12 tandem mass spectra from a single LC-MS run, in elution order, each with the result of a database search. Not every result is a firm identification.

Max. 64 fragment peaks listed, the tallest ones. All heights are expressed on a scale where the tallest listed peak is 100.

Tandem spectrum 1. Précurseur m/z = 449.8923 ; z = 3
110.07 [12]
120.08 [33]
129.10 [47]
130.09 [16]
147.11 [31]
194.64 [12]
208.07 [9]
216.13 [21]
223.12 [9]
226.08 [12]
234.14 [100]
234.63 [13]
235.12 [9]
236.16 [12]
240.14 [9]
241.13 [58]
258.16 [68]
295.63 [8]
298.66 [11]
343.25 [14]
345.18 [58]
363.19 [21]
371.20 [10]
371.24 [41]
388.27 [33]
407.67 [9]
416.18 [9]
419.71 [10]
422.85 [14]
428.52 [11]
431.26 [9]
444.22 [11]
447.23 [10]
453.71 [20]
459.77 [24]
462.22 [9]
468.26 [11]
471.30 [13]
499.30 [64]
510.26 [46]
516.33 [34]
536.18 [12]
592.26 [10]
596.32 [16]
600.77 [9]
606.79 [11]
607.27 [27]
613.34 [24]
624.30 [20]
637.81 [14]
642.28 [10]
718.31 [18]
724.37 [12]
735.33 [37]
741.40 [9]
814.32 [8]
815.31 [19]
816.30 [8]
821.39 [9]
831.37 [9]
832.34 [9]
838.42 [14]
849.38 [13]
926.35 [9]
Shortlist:
#1 TRIQNQN(-nh3)FESK | 0.40
#2 TRIQNQ(-nh3)NFESK | 0.30
#3 TRIQN(-nh3)QNFESK | 0.05
Same sequence; the site is what is uncertain.
Fragment matches (first sequence):
110.07 [12] <?>
120.08 [33] <imm F>
129.10 [47] <y1-18>
130.09 [16] <y1-17>
147.11 [31] <y1>
194.64 [12] <?>
208.07 [9] <?>
216.13 [21] <y2-18>
223.12 [9] <?>
226.08 [12] <internal QN(-nh3)>
234.14 [100] <y2>
234.63 [13] <?>
235.12 [9] <?>
236.16 [12] <?>
240.14 [9] <b2-18>
241.13 [58] <b2-17>
258.16 [68] <b2>
295.63 [8] <y5-17^2>
298.66 [11] <b5-17^2>
343.25 [14] <a3>
345.18 [58] <y3-18>
363.19 [21] <y3>
371.20 [10] <b6^2>
371.24 [41] <b3>
388.27 [33] <?>
407.67 [9] <?>
416.18 [9] <y7-18^2>
419.71 [10] <b7^2>
422.85 [14] <?>
428.52 [11] <?>
431.26 [9] <?>
444.22 [11] <parent-17^3>
447.23 [10] <?>
453.71 [20] <?>
459.77 [24] <?>
462.22 [9] <?>
468.26 [11] <?>
471.30 [13] <a4>
499.30 [64] <b4>
510.26 [46] <y4>
516.33 [34] <?>
536.18 [12] <?>
592.26 [10] <?>
596.32 [16] <b5-17>
600.77 [9] <?>
606.79 [11] <?>
607.27 [27] <y5>
613.34 [24] <b5>
624.30 [20] <?>
637.81 [14] <?>
642.28 [10] <?>
718.31 [18] <y6-17>
724.37 [12] <b6-17>
735.33 [37] <y6>
741.40 [9] <b6>
814.32 [8] <?>
815.31 [19] <?>
816.30 [8] <?>
821.39 [9] <b7-17>
831.37 [9] <y7-18>
832.34 [9] <y7-17>
838.42 [14] <b7>
849.38 [13] <y7>
926.35 [9] <?>

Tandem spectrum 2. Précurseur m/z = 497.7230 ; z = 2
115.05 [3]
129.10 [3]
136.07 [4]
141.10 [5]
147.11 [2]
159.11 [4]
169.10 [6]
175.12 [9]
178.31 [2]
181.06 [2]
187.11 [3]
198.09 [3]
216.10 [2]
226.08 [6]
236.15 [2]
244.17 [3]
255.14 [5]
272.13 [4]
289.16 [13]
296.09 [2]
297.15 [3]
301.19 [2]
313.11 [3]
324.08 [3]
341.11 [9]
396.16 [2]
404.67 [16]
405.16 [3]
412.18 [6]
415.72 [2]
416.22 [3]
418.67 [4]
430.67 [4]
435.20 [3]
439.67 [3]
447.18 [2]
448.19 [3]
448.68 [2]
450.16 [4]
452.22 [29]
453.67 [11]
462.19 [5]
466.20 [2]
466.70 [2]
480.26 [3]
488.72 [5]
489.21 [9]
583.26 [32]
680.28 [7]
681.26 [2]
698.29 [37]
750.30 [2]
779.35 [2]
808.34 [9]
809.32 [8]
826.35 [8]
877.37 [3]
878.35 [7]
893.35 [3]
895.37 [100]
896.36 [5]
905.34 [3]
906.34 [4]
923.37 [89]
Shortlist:
#1 VS(-h2o)QDMYNR | 0.90
Elemental formula: C41H63N13O14S; Mass error: -2.4 ppm
Fragment matches:
115.05 [3] <?>
129.10 [3] <?>
136.07 [4] <imm Y>
141.10 [5] <a2>
147.11 [2] <?>
159.11 [4] <?>
169.10 [6] <b2>
175.12 [9] <y1>
178.31 [2] <?>
181.06 [2] <?>
187.11 [3] <?>
198.09 [3] <internal S(-h2o)Q>
216.10 [2] <?>
226.08 [6] <?>
236.15 [2] <?>
244.17 [3] <?>
255.14 [5] <?>
272.13 [4] <y2-17>
289.16 [13] <y2>
296.09 [2] <?>
297.15 [3] <b3>
301.19 [2] <?>
313.11 [3] <internal S(-h2o)QD>
324.08 [3] <?>
341.11 [9] <?>
396.16 [2] <?>
404.67 [16] <y6-18^2>
405.16 [3] <y6-17^2>
412.18 [6] <b4>
415.72 [2] <?>
416.22 [3] <?>
418.67 [4] <?>
430.67 [4] <?>
435.20 [3] <y3-17>
439.67 [3] <y7-17^2>
447.18 [2] <?>
448.19 [3] <y7^2>
448.68 [2] <?>
450.16 [4] <?>
452.22 [29] <y3>
453.67 [11] <?>
462.19 [5] <?>
466.20 [2] <?>
466.70 [2] <?>
480.26 [3] <?>
488.72 [5] <parent-18^2>
489.21 [9] <parent-17^2>
583.26 [32] <y4>
680.28 [7] <y5-18>
681.26 [2] <y5-17>
698.29 [37] <y5>
750.30 [2] <?>
779.35 [2] <?>
808.34 [9] <y6-18>
809.32 [8] <y6-17>
826.35 [8] <y6>
877.37 [3] <y7-18>
878.35 [7] <y7-17>
893.35 [3] <?>
895.37 [100] <y7>
896.36 [5] <?>
905.34 [3] <?>
906.34 [4] <?>
923.37 [89] <?>

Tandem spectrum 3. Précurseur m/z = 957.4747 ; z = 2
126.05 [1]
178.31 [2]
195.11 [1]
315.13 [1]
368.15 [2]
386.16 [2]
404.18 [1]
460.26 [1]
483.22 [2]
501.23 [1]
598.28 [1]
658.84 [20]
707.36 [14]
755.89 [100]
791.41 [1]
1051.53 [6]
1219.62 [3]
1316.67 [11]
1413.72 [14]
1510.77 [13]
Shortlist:
#1 ASSSAPPPPAPTAAEQHAAR | 0.90
Elemental formula: C81H128N26O28; Mass error: -2.2 ppm
Fragment matches:
126.05 [1] <?>
178.31 [2] <?>
195.11 [1] <internal PP>
315.13 [1] <b4-18>
368.15 [2] <?>
386.16 [2] <b5-18>
404.18 [1] <b5>
460.26 [1] <internal PPPPA>
483.22 [2] <b6-18>
501.23 [1] <b6>
598.28 [1] <b7>
658.84 [20] <y13^2>
707.36 [14] <y14^2>
755.89 [100] <y15^2>
791.41 [1] <y16^2>
1051.53 [6] <y10>
1219.62 [3] <y12>
1316.67 [11] <y13>
1413.72 [14] <y14>
1510.77 [13] <y15>

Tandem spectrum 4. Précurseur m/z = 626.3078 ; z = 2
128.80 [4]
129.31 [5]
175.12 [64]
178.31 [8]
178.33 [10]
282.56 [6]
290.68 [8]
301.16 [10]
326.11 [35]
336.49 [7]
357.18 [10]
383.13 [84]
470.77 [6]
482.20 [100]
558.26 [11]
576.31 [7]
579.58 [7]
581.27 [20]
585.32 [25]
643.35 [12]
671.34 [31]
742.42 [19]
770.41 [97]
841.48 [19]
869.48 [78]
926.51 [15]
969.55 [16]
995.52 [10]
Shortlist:
#1 RAENSLVVGC(triox)R | 0.90
Elemental formula: C48H86N18O19S; Mass error: -2.1 ppm
Fragment matches:
128.80 [4] <?>
129.31 [5] <?>
175.12 [64] <y1>
178.31 [8] <?>
178.33 [10] <?>
282.56 [6] <?>
290.68 [8] <?>
301.16 [10] <?>
326.11 [35] <y2>
336.49 [7] <?>
357.18 [10] <b3>
383.13 [84] <y3>
470.77 [6] <?>
482.20 [100] <y4>
558.26 [11] <b5>
576.31 [7] <?>
579.58 [7] <?>
581.27 [20] <y5>
585.32 [25] <?>
643.35 [12] <a6>
671.34 [31] <b6>
742.42 [19] <a7>
770.41 [97] <b7>
841.48 [19] <a8>
869.48 [78] <b8>
926.51 [15] <b9>
969.55 [16] <?>
995.52 [10] <?>

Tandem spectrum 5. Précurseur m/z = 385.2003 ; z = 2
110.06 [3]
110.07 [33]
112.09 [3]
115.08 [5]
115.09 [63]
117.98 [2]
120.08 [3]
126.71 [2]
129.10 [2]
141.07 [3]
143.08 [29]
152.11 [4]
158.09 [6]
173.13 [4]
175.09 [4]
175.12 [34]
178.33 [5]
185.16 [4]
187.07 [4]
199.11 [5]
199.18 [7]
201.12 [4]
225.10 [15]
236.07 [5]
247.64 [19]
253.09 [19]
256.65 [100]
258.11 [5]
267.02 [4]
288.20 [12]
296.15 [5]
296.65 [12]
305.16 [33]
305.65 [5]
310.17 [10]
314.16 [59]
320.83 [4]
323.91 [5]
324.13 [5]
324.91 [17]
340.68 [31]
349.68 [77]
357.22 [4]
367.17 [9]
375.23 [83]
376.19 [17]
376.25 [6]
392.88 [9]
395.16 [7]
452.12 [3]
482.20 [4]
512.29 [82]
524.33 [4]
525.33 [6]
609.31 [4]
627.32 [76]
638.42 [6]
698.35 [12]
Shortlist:
#1 AADHSLR | 0.99
Elemental formula: C31H52N12O11; Mass error: -2.3 ppm
Fragment matches:
110.06 [3] <?>
110.07 [33] <imm H>
112.09 [3] <imm R-17>
115.08 [5] <?>
115.09 [63] <a2>
117.98 [2] <?>
120.08 [3] <?>
126.71 [2] <?>
129.10 [2] <?>
141.07 [3] <?>
143.08 [29] <b2>
152.11 [4] <?>
158.09 [6] <y1-17>
173.13 [4] <internal SL-28>
175.09 [4] <?>
175.12 [34] <y1>
178.33 [5] <?>
185.16 [4] <?>
187.07 [4] <internal AD>
199.11 [5] <?>
199.18 [7] <?>
201.12 [4] <internal SL>
225.10 [15] <internal HS>
236.07 [5] <?>
247.64 [19] <y4-18^2>
253.09 [19] <internal DH>
256.65 [100] <y4^2>
258.11 [5] <b3>
267.02 [4] <?>
288.20 [12] <y2>
296.15 [5] <?>
296.65 [12] <?>
305.16 [33] <y5-18^2>
305.65 [5] <y5-17^2>
310.17 [10] <?>
314.16 [59] <y5^2>
320.83 [4] <?>
323.91 [5] <?>
324.13 [5] <internal ADH>
324.91 [17] <?>
340.68 [31] <y6-18^2>
349.68 [77] <y6^2>
357.22 [4] <y3-18>
367.17 [9] <a4>
375.23 [83] <y3>
376.19 [17] <parent-18^2>
376.25 [6] <?>
392.88 [9] <?>
395.16 [7] <b4>
452.12 [3] <?>
482.20 [4] <b5>
512.29 [82] <y4>
524.33 [4] <?>
525.33 [6] <?>
609.31 [4] <y5-18>
627.32 [76] <y5>
638.42 [6] <?>
698.35 [12] <y6>

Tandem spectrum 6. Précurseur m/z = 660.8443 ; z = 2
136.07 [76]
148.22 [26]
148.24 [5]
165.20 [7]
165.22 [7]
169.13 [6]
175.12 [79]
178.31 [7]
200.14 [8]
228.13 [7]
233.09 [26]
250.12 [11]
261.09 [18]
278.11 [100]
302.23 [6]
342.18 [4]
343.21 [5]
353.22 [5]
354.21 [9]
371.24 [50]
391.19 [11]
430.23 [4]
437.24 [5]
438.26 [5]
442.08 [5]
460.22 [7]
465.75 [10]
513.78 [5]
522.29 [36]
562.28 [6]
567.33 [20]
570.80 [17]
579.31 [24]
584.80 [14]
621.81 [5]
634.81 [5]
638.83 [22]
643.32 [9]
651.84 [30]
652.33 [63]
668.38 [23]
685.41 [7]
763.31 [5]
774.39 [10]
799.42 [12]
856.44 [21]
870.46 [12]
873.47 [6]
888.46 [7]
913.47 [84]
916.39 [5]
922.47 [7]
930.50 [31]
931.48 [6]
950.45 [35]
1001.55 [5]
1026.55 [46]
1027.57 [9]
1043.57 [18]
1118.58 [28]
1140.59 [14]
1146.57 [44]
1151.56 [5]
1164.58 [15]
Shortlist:
#1 YNLGGMTGRPVR | 0.99
Elemental formula: C56H93N19O16S; Mass error: -2.1 ppm
Fragment matches:
136.07 [76] <imm Y>
148.22 [26] <?>
148.24 [5] <?>
165.20 [7] <?>
165.22 [7] <?>
169.13 [6] <?>
175.12 [79] <y1>
178.31 [7] <?>
200.14 [8] <internal NL-28>
228.13 [7] <internal NL>
233.09 [26] <?>
250.12 [11] <a2>
261.09 [18] <b2-17>
278.11 [100] <b2>
302.23 [6] <?>
342.18 [4] <?>
343.21 [5] <y6^2>
353.22 [5] <?>
354.21 [9] <y3-17>
371.24 [50] <y3>
391.19 [11] <b3>
430.23 [4] <?>
437.24 [5] <y8^2>
438.26 [5] <?>
442.08 [5] <?>
460.22 [7] <?>
465.75 [10] <y9^2>
513.78 [5] <y10-17^2>
522.29 [36] <y10^2>
562.28 [6] <?>
567.33 [20] <y5-17>
570.80 [17] <y11-17^2>
579.31 [24] <y11^2>
584.80 [14] <?>
621.81 [5] <?>
634.81 [5] <?>
638.83 [22] <?>
643.32 [9] <?>
651.84 [30] <parent-18^2>
652.33 [63] <parent-17^2>
668.38 [23] <y6-17>
685.41 [7] <y6>
763.31 [5] <?>
774.39 [10] <?>
799.42 [12] <y7-17>
856.44 [21] <y8-17>
870.46 [12] <?>
873.47 [6] <y8>
888.46 [7] <?>
913.47 [84] <y9-17>
916.39 [5] <?>
922.47 [7] <?>
930.50 [31] <y9>
931.48 [6] <?>
950.45 [35] <b9>
1001.55 [5] <?>
1026.55 [46] <y10-17>
1027.57 [9] <?>
1043.57 [18] <y10>
1118.58 [28] <a11>
1140.59 [14] <y11-17>
1146.57 [44] <b11>
1151.56 [5] <?>
1164.58 [15] <?>

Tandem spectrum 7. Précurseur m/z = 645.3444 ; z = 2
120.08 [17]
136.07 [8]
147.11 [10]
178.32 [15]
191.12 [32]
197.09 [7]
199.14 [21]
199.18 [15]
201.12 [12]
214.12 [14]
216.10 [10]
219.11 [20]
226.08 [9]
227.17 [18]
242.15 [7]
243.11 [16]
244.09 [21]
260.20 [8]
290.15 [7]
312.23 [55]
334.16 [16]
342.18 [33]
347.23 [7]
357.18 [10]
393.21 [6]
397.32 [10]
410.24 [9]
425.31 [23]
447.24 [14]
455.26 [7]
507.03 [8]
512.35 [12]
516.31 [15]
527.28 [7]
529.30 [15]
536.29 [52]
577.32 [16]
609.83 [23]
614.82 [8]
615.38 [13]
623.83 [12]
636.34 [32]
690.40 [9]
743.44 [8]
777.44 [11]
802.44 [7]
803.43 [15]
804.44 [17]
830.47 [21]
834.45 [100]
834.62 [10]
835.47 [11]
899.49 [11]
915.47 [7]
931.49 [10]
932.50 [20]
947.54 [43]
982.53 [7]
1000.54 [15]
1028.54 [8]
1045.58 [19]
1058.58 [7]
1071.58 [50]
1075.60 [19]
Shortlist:
#1 AFATS(-h2o)SQVLVER | 0.60
#2 AFAT(-h2o)SSQVLVER | 0.25
Same sequence; the site is what is uncertain.
Fragment matches (first sequence):
120.08 [17] <imm F>
136.07 [8] <?>
147.11 [10] <?>
178.32 [15] <?>
191.12 [32] <a2>
197.09 [7] <?>
199.14 [21] <?>
199.18 [15] <?>
201.12 [12] <?>
214.12 [14] <?>
216.10 [10] <?>
219.11 [20] <b2>
226.08 [9] <?>
227.17 [18] <?>
242.15 [7] <?>
243.11 [16] <?>
244.09 [21] <?>
260.20 [8] <?>
290.15 [7] <b3>
312.23 [55] <internal VLV>
334.16 [16] <?>
342.18 [33] <?>
347.23 [7] <?>
357.18 [10] <?>
393.21 [6] <?>
397.32 [10] <?>
410.24 [9] <?>
425.31 [23] <?>
447.24 [14] <?>
455.26 [7] <?>
507.03 [8] <?>
512.35 [12] <?>
516.31 [15] <y4>
527.28 [7] <y10-18^2>
529.30 [15] <?>
536.29 [52] <y10^2>
577.32 [16] <?>
609.83 [23] <y11^2>
614.82 [8] <?>
615.38 [13] <y5>
623.83 [12] <?>
636.34 [32] <parent-18^2>
690.40 [9] <?>
743.44 [8] <y6>
777.44 [11] <?>
802.44 [7] <?>
803.43 [15] <?>
804.44 [17] <?>
830.47 [21] <y7>
834.45 [100] <?>
834.62 [10] <?>
835.47 [11] <?>
899.49 [11] <y8>
915.47 [7] <?>
931.49 [10] <?>
932.50 [20] <?>
947.54 [43] <?>
982.53 [7] <y9-18>
1000.54 [15] <y9>
1028.54 [8] <?>
1045.58 [19] <?>
1058.58 [7] <?>
1071.58 [50] <y10>
1075.60 [19] <?>

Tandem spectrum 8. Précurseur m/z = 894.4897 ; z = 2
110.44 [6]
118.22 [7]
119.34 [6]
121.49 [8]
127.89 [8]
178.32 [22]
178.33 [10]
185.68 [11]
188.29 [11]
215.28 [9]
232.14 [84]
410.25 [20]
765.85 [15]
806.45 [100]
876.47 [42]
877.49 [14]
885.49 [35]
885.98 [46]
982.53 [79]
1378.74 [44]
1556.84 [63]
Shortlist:
#1 PGVRPIADAPLVSPADGR | 0.60
Fragment matches:
110.44 [6] <?>
118.22 [7] <?>
119.34 [6] <?>
121.49 [8] <?>
127.89 [8] <?>
178.32 [22] <?>
178.33 [10] <?>
185.68 [11] <?>
188.29 [11] <?>
215.28 [9] <?>
232.14 [84] <y2>
410.25 [20] <b4>
765.85 [15] <?>
806.45 [100] <b8>
876.47 [42] <?>
877.49 [14] <b9>
885.49 [35] <parent-18^2>
885.98 [46] <parent-17^2>
982.53 [79] <y10>
1378.74 [44] <y14>
1556.84 [63] <b16>

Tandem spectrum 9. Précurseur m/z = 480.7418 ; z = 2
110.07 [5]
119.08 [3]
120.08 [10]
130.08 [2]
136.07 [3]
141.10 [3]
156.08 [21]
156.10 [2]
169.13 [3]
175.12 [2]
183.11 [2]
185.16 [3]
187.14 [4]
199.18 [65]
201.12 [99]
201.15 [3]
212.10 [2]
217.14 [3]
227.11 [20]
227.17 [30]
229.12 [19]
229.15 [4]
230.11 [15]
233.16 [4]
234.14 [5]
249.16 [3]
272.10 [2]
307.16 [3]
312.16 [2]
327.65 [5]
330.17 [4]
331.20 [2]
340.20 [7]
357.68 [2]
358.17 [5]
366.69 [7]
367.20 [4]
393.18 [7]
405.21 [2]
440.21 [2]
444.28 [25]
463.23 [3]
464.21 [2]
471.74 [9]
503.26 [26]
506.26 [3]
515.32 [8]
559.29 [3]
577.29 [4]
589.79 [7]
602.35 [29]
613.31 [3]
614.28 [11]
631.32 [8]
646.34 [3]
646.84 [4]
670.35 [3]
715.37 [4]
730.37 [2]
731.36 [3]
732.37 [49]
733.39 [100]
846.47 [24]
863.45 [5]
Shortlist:
#1 DITQYIAH | 0.99
Elemental formula: C43H65N11O14; Mass error: -2.3 ppm
Fragment matches:
110.07 [5] <imm H>
119.08 [3] <?>
120.08 [10] <?>
130.08 [2] <?>
136.07 [3] <imm Y>
141.10 [3] <?>
156.08 [21] <y1>
156.10 [2] <?>
169.13 [3] <?>
175.12 [2] <?>
183.11 [2] <?>
185.16 [3] <?>
187.14 [4] <?>
199.18 [65] <?>
201.12 [99] <a2>
201.15 [3] <?>
212.10 [2] <internal TQ-18>
217.14 [3] <?>
227.11 [20] <y2>
227.17 [30] <?>
229.12 [19] <b2>
229.15 [4] <?>
230.11 [15] <internal TQ>
233.16 [4] <?>
234.14 [5] <?>
249.16 [3] <?>
272.10 [2] <?>
307.16 [3] <?>
312.16 [2] <b3-18>
327.65 [5] <?>
330.17 [4] <b3>
331.20 [2] <?>
340.20 [7] <y3>
357.68 [2] <y6-18^2>
358.17 [5] <y6-17^2>
366.69 [7] <y6^2>
367.20 [4] <?>
393.18 [7] <internal TQY>
405.21 [2] <internal QYI>
440.21 [2] <b4-18>
444.28 [25] <?>
463.23 [3] <?>
464.21 [2] <?>
471.74 [9] <parent-18^2>
503.26 [26] <y4>
506.26 [3] <internal ITQY>
515.32 [8] <?>
559.29 [3] <?>
577.29 [4] <?>
589.79 [7] <?>
602.35 [29] <?>
613.31 [3] <?>
614.28 [11] <y5-17>
631.32 [8] <y5>
646.34 [3] <?>
646.84 [4] <?>
670.35 [3] <?>
715.37 [4] <?>
730.37 [2] <?>
731.36 [3] <?>
732.37 [49] <y6>
733.39 [100] <?>
846.47 [24] <?>
863.45 [5] <?>

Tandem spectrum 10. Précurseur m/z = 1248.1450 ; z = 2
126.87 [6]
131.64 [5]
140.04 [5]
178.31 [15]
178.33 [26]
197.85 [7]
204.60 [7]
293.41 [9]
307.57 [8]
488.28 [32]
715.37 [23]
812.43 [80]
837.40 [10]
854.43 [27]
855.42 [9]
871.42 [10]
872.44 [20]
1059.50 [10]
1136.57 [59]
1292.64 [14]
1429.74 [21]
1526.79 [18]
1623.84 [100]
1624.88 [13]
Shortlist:
#1 TNLTAAATGAPPPPVPPAPAANAN(deam)GGAK | 0.40
#2 TNLTAAATGAPPPPVPPAPAAN(deam)ANGGAK | 0.10
Same sequence; the site is what is uncertain.
Fragment matches (first sequence):
126.87 [6] <?>
131.64 [5] <?>
140.04 [5] <?>
178.31 [15] <?>
178.33 [26] <?>
197.85 [7] <?>
204.60 [7] <?>
293.41 [9] <?>
307.57 [8] <?>
488.28 [32] <internal PPPPV>
715.37 [23] <y16^2>
812.43 [80] <y18^2>
837.40 [10] <?>
854.43 [27] <b10-18>
855.42 [9] <b10-17>
871.42 [10] <y10>
872.44 [20] <b10>
1059.50 [10] <?>
1136.57 [59] <y13>
1292.64 [14] <?>
1429.74 [21] <y16>
1526.79 [18] <y17>
1623.84 [100] <y18>
1624.88 [13] <b18>

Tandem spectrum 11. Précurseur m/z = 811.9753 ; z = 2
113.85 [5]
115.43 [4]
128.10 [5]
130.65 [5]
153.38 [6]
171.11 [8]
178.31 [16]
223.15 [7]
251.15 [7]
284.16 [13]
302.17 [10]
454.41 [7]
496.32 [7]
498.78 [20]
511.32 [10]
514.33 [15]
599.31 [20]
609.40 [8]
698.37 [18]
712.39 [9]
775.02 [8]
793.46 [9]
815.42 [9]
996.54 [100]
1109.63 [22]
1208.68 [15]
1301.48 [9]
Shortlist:
#1 TSLIVLPPLPDSSRK | 0.90
Elemental formula: C73H127N19O22; Mass error: -2.6 ppm
Fragment matches:
113.85 [5] <?>
115.43 [4] <?>
128.10 [5] <?>
130.65 [5] <?>
153.38 [6] <?>
171.11 [8] <?>
178.31 [16] <?>
223.15 [7] <?>
251.15 [7] <?>
284.16 [13] <b3-18>
302.17 [10] <b3>
454.41 [7] <?>
496.32 [7] <b5-18>
498.78 [20] <y9^2>
511.32 [10] <?>
514.33 [15] <b5>
599.31 [20] <?>
609.40 [8] <b6-18>
698.37 [18] <?>
712.39 [9] <?>
775.02 [8] <?>
793.46 [9] <?>
815.42 [9] <?>
996.54 [100] <y9>
1109.63 [22] <y10>
1208.68 [15] <?>
1301.48 [9] <?>

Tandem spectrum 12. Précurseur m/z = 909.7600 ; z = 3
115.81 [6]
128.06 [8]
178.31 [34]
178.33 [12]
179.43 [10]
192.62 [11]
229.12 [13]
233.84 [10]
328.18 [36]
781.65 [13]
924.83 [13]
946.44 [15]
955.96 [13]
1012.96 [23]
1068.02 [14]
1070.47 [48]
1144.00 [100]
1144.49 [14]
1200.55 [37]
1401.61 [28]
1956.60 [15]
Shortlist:
#1 LDVIFN(deam)NAGIMHPQDDNALNTEER | 0.85
Elemental formula: C115H179N33O42S; Mass error: -0.9 ppm
Fragment matches:
115.81 [6] <?>
128.06 [8] <?>
178.31 [34] <?>
178.33 [12] <?>
179.43 [10] <?>
192.62 [11] <?>
229.12 [13] <b2>
233.84 [10] <?>
328.18 [36] <b3>
781.65 [13] <?>
924.83 [13] <?>
946.44 [15] <y8>
955.96 [13] <?>
1012.96 [23] <y18^2>
1068.02 [14] <?>
1070.47 [48] <y19^2>
1144.00 [100] <y20^2>
1144.49 [14] <?>
1200.55 [37] <y21^2>
1401.61 [28] <y12>
1956.60 [15] <?>

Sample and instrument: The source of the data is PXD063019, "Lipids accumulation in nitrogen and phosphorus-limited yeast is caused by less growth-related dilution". The study's record names Yarrowia lipolytica and Rhodotorula toruloides. The sample: strain: IFO0880; material: cells; method: label-free data-dependent acquisition, Orbitrap Fusion Lumos. Proteins were cut into peptides with trypsin. Peptides were fragmented with HCD.